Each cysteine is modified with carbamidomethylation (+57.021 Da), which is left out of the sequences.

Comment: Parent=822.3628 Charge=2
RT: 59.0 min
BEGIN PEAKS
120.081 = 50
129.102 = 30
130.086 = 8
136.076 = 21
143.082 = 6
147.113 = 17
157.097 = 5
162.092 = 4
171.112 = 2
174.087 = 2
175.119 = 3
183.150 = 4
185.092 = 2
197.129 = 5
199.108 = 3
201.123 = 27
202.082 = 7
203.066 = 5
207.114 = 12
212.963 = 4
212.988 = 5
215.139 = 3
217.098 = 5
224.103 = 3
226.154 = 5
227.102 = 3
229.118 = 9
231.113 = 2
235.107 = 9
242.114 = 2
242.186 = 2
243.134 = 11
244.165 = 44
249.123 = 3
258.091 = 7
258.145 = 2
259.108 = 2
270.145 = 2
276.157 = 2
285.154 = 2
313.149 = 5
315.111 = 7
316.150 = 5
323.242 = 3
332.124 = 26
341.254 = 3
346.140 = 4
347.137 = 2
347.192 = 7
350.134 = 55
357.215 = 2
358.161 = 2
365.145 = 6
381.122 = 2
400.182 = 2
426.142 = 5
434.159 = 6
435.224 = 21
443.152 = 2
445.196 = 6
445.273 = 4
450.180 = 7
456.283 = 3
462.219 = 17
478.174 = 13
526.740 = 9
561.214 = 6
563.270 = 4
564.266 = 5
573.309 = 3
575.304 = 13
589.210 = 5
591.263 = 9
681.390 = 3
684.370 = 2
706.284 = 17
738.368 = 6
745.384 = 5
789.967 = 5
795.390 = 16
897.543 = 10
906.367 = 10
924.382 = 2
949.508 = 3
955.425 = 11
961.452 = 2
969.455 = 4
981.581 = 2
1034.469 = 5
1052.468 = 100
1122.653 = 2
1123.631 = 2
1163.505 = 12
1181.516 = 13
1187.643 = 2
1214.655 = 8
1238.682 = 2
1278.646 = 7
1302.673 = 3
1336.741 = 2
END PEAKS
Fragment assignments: 120.081 -> imm. F; 129.102 -> y1-H2O; 130.086 -> y1-NH3; 136.076 -> imm. Y; 147.113 -> y1; 199.108 -> internal EP-CO; 201.123 -> internal DI-CO; 203.066 -> internal SD; 207.114 -> a2; 215.139 -> internal IE-CO; 217.098 -> b2-H2O; 227.102 -> internal EP; 229.118 -> internal DI; 235.107 -> b2; 243.134 -> internal IE; 258.091 -> internal PC; 258.145 -> y2-H2O; 276.157 -> y2; 315.111 -> internal PCG; 316.150 -> internal SDI; 332.124 -> b3-H2O; 347.192 -> y3; 350.134 -> b3; 358.161 -> internal DIE; 381.122 -> internal CGY; 445.196 -> y4-NH3; 462.219 -> y4; 478.174 -> internal PCGY; 526.740 -> y9^2; 575.304 -> y5; 591.263 -> y10^2; 706.284 -> internal PCGYID; 738.368 -> y6; 795.390 -> y7; 906.367 -> b8; 955.425 -> y8; 1034.469 -> y9-H2O; 1052.468 -> y9; 1163.505 -> y10-H2O; 1181.516 -> y10
First choice: FSDIEPCGYIDAEK (highly likely, 90%)
Molecular formula: C72H106N16O26S
Mass error: -4.5 ppm
Share of listed intensity explained: 67%
Bond coverage: 12 of 13
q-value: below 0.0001
Organism: Dreissena polymorpha
Neutral mass: 1642.711 Da
Residues the ladder does not order: F1-S2

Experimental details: Material from Dreissena polymorpha was analysed. The sample was digested using trypsin. Measurements were performed with Q Exactive as the instrument.